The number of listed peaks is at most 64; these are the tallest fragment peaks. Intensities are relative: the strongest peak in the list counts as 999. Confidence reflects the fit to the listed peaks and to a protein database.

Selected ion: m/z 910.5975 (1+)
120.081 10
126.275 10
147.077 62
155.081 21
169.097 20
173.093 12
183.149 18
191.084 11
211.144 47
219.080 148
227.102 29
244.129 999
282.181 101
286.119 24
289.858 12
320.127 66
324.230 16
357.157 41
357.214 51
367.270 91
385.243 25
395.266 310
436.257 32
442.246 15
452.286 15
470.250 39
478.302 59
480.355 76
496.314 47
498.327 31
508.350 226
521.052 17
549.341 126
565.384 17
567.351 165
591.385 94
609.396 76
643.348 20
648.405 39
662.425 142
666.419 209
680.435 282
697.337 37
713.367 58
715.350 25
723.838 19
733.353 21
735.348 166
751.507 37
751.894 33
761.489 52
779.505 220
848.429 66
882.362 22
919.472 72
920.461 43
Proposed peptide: LPALITAVL [firm, 99%]
Mods: none; Molecular formula: C44H79N9O11; Calculated mass: 909.5899 Da; Error: +0.4 ppm; Bonds covered: 7 of 8; Measured neutral mass: 909.590 Da; Residues the ladder does not order: L1-P2
Annotation:
* 183.149 = a_2
* 211.144 = b_2
* 282.181 = b_3
* 367.270 = a_4
* 385.243 = y_4-H2O
* 395.266 = b_4
* 480.355 = a_5
* 496.314 = int PALIT
* 498.327 = y_5-H2O
* 508.350 = b_5
* 567.351 = int PALITA
* 591.385 = b_6-H2O
* 609.396 = b_6
* 662.425 = b_7-H2O
* 680.435 = b_7
* 751.507 = a_8
* 761.489 = b_8-H2O
* 779.505 = b_8

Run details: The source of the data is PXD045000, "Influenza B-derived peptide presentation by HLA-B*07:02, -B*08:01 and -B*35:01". Source organism: Homo sapiens. The sample: strain: C1R.B*07:02; material: B-lymphoblastoid cells; genotype: transfected with HLA-B*07:02; treatment: uninfected; extract: HLA class I peptides immunopurified with W6/32 antibody; fraction: pool 5. Data were acquired on peptides that had not been treated with a protease. MS/MS acquired on Q Exactive.